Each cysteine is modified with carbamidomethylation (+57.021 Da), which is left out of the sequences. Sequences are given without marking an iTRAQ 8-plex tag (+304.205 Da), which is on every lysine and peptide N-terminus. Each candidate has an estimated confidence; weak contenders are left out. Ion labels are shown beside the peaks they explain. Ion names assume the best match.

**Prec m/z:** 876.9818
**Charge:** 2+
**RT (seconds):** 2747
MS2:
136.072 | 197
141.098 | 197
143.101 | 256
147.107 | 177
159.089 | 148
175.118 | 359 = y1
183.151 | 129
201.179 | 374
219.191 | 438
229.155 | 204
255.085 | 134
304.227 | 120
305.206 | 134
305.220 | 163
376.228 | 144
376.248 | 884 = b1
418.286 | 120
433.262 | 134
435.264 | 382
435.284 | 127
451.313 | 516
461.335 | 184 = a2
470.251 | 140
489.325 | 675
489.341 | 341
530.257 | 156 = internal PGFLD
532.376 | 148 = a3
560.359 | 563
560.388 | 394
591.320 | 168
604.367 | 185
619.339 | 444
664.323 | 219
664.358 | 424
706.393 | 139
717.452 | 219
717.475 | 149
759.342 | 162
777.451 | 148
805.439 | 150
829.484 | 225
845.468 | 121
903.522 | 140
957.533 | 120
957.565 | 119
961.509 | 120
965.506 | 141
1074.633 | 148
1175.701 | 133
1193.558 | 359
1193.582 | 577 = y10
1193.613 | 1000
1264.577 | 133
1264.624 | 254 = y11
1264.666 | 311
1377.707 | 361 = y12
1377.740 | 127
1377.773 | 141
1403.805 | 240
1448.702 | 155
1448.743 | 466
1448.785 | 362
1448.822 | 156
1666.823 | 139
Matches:
1. ALAPGFLDNDLFR (prob. 0.90)
Calculated monoisotopic mass: 1751.9513 Da; Precursor mass error: -1.3 ppm; Bonds covered: 4 of 12; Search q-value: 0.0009; Neutral mass: 1751.949 Da; Order not shown by the fragments: P4-F12

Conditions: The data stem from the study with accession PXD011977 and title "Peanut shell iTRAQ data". Sample origin: Arachis hypogaea. Recorded for this sample: run type: fraction series; material: shell; extract: high-pH reversed-phase peptide fraction; itraq channels: mixed treatment conditions. The enzyme used for digestion was trypsin. The experiment used TripleTOF 5600 as its mass spectrometer.